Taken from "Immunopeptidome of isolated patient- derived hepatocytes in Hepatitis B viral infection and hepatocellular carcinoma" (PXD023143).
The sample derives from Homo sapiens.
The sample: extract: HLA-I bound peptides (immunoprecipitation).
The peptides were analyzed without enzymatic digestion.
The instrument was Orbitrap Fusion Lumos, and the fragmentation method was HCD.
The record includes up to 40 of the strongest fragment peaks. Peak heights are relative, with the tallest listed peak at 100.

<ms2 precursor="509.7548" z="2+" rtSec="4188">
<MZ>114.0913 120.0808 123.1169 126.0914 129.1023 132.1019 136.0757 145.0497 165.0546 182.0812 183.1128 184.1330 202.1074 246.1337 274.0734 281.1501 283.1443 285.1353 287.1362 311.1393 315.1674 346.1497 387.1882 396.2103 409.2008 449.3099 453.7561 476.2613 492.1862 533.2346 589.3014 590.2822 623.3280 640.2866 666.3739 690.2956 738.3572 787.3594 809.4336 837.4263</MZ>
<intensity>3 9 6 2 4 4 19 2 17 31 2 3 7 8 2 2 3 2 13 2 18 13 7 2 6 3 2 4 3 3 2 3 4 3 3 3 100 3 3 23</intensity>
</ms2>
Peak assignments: 120.08 [imm(F)], 136.08 [imm(Y)], 182.08 [y1], 281.15 [y2], 476.26 [b4], 623.33 [b5], 738.36 [b6], 809.43 [a7], 837.43 [b7]
Possible sequences:
1) ARFTFDVY | 0.98
Calculated monoisotopic mass: 1017.4920 Da | Error: +3.0 ppm | Bond coverage: 4 of 7 | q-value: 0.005 | Organism: Homo sapiens